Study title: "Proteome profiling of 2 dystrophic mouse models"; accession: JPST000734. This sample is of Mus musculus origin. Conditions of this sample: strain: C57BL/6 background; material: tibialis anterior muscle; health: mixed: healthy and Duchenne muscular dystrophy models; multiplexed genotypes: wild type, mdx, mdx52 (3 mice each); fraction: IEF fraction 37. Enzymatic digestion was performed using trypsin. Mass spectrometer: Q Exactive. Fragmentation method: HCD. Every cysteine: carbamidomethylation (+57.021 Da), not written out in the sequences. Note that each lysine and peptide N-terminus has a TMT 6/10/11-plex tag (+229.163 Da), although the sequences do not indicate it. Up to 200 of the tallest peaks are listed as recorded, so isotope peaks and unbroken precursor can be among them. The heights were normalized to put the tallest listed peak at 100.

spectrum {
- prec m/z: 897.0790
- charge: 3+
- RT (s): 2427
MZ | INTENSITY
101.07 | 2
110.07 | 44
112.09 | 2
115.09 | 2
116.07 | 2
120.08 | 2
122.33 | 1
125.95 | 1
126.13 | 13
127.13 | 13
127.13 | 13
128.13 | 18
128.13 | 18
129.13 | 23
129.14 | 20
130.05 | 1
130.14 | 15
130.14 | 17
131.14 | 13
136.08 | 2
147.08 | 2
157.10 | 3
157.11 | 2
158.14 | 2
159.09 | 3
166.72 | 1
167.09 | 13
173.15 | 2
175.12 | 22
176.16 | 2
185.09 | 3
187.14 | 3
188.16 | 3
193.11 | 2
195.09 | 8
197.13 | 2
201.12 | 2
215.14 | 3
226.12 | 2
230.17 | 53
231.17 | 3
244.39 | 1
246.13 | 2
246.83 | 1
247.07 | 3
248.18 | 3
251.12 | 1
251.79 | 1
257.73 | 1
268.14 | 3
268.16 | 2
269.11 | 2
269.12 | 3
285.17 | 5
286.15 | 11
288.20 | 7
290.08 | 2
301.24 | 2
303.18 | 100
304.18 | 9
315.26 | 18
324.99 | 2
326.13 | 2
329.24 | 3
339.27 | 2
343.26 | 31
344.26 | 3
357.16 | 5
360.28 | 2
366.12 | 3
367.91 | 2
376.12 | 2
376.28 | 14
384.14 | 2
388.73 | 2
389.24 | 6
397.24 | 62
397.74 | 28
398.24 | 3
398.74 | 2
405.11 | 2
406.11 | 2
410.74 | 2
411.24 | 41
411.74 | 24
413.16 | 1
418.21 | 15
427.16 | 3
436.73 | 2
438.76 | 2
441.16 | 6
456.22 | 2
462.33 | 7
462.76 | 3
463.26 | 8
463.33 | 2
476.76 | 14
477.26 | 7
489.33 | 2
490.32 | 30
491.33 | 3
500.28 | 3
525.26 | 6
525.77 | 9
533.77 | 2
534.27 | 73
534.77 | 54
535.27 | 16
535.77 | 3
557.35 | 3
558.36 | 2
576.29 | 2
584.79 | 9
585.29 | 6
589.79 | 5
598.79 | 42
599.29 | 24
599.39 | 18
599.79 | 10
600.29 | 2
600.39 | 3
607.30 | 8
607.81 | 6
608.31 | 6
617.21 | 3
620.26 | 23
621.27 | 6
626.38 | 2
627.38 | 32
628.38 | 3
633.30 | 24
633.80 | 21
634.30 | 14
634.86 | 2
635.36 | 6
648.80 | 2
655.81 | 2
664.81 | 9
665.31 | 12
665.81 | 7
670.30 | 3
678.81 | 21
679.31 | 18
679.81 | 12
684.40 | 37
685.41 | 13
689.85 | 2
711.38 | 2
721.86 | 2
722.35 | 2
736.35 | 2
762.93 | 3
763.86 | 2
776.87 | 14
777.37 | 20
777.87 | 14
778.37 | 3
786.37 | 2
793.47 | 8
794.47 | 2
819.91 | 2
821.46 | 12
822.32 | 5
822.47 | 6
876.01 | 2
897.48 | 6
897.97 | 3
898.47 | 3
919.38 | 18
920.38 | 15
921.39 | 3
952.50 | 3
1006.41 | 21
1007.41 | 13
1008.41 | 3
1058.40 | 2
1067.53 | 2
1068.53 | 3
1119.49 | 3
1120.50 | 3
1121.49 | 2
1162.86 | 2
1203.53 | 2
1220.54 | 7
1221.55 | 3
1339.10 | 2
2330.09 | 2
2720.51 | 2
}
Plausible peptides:
* LFHGHMDECLTISPSDSDDQR, probability 99%
Share of listed intensity explained: 75%
Bonds covered: 18 of 20
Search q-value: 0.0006
Protein: Ryanodine receptor 1 (Ryr1, E9PZQ0)
Location: 223-243
Organism: Mus musculus
Measured neutral mass: 2688.215 Da
Order not fixed by the main ion series: S15-D16, S17-D18
Fragment annotation:
- Imm-Q, 101.07
- Imm-H, 110.07
- Imm-R-NH3, 112.09
- Imm-F, 120.08
- reporter ion, 126.13
- reporter ion, 127.13
- reporter ion, 127.13
- reporter ion, 128.13
- reporter ion, 128.13
- reporter ion, 129.13
- reporter ion, 129.14
- reporter ion, 130.14
- reporter ion, 130.14
- reporter ion, 131.14
- internal-SP-CO, 157.10
- y1-H2O, 157.11
- internal-HG-CO, 167.09
- y1, 175.12
- internal-SP, 185.09
- internal-LT-CO, 187.14
- internal-HG, 195.09
- internal-LT-H2O, 197.13
- internal-IS, 201.12
- internal-LT, 215.14
- whole tag, 230.17
- whole tag isotope, 231.17
- internal-MD, 247.07
- internal-HM, 269.11
- y2-H2O, 285.17
- y2-NH3, 286.15
- internal-EC, 290.08
- y2, 303.18
- y2 isotope, 304.18
- a1, 315.26
- internal-GHM, 326.13
- b1, 343.26
- b1 isotope, 344.26
- internal-MDE, 376.12
- internal-HMD, 384.14
- internal-DEC, 405.11
- b5++, 411.24
- b5++ isotope, 411.74
- y3, 418.21
- internal-GHMD, 441.16
- a2, 462.33
- a2 isotope, 463.33
- b6++, 476.76
- b6++ isotope, 477.26
- b2, 490.32
- b2 isotope, 491.33
- b7-H2O++, 525.26
- b7++, 534.27
- b7++ isotope, 534.77
- b7++ 2nd isotope, 535.27
- b7++ 3rd isotope, 535.77
- b8-H2O++, 589.79
- b8++, 598.79
- b8++ isotope, 599.29
- a3, 599.39
- b8++ 2nd isotope, 599.79
- b8++ 3rd isotope, 600.29
- a3 isotope, 600.39
- internal-PSDSDD, 617.21
- y5, 620.26
- y5 isotope, 621.27
- b3, 627.38
- b3 isotope, 628.38
- b9++, 678.81
- b9++ isotope, 679.31
- b9++ 2nd isotope, 679.81
- b4, 684.40
- b4 isotope, 685.41
- b11-H2O++, 776.87
- b11-H2O++ isotope, 777.37
- b11-H2O++ 2nd isotope, 777.87
- b11-H2O++ 3rd isotope, 778.37
- a5, 793.47
- a5 isotope, 794.47
- b5, 821.46
- y7, 822.32
- b5 isotope, 822.47
- y8, 919.38
- y8 isotope, 920.38
- y8 2nd isotope, 921.39
- b6, 952.50
- y9, 1006.41
- y9 isotope, 1007.41
- y9 2nd isotope, 1008.41
- b7, 1067.53
- b7 isotope, 1068.53
- y10, 1119.49
- y10 isotope, 1120.50
- y10 2nd isotope, 1121.49
- y11, 1220.54
- y11 isotope, 1221.55